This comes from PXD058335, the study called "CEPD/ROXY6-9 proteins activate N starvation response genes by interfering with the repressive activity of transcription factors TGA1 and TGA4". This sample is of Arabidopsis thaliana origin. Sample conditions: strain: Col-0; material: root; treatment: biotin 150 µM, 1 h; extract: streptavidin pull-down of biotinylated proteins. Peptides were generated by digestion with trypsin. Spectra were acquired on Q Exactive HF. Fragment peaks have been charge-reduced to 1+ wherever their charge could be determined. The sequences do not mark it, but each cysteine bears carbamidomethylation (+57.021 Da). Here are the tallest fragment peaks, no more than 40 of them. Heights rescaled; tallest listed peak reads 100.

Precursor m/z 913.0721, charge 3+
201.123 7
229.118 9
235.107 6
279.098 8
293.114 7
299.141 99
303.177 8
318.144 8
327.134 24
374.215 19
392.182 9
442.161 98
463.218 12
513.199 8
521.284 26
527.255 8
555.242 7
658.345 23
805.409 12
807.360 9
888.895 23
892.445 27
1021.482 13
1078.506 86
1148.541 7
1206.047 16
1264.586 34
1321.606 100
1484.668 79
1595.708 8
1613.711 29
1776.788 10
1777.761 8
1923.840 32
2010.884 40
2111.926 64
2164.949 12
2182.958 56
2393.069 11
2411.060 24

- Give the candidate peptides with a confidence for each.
  YYDLATSFYEYGWGESFHFAQR
Posterior probability: 99%

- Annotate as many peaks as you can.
  201.123,internal DL-CO
229.118,internal DL
235.107,internal SF
279.098,internal YD
293.114,internal YE
299.141,a2
303.177,y2
327.134,b2
374.215,y3
392.182,internal YDL
442.161,b3
463.218,internal YDLA
513.199,internal YEYG
521.284,y4
555.242,b4
658.345,y5
805.409,y6
807.360,y13(2+)
888.895,y14(2+)
892.445,y7
1021.482,y8
1078.506,y9
1206.047,y20(2+)
1264.586,y10
1321.606,y11
1484.668,y12
1595.708,y13-H2O
1613.711,y13
1776.788,y14
1923.840,y15
2010.884,y16
2111.926,y17
2164.949,y18-H2O
2182.958,y18
2393.069,y20-H2O
2411.060,y20

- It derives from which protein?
  Cycloartenol-C-24-methyltransferase (SMT1, Q9LM02), residues 48 to 69 (other genes whose proteins hold it: 3).

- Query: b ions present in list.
  b2, b3 and b4.

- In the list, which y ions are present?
  y2, y3, y4, y5, y6, y7, y8, y9, y10, y11, y12, y13, y14, y15, y16, y17, y18 and y20.

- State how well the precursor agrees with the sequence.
  m/z (calc) = 913.0713; error = +0.9 ppm.